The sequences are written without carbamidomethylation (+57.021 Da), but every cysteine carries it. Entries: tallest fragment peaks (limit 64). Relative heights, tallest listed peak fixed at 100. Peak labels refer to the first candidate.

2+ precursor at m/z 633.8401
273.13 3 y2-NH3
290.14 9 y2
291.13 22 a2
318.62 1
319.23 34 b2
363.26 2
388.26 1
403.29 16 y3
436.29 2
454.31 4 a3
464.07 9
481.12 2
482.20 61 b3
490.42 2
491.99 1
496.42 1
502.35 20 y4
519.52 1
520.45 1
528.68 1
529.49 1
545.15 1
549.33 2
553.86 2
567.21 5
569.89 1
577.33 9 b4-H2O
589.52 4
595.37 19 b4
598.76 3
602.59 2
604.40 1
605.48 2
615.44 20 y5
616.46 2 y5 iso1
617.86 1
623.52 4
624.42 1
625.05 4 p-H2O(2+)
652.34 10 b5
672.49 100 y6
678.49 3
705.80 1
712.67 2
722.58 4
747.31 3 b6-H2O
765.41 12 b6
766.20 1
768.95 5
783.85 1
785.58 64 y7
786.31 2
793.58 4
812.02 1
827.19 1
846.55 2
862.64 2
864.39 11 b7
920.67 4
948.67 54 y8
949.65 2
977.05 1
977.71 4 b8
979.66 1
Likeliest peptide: (+26)-EYYIGLVLDR (confidence 85%)
Modified residues: an acetaldehyde adduct on the N-terminus; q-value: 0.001; Order not fixed by the main ion series: E1-Y2, D9-R10

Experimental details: The material is from Bacillus subtilis subsp. subtilis str. 168. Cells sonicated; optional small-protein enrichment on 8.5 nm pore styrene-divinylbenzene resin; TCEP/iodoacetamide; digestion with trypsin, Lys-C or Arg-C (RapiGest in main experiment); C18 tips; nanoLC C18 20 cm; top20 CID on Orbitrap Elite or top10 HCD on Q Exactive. Recorded for this sample: strain: 168 trp+; material: cells; extract: trypsin digest; method: LTQ Orbitrap Elite, CID. Protease for the digest: trypsin. Fragmentation method: CID. Fragment masses are of low resolution, good to about 0.5 m/z.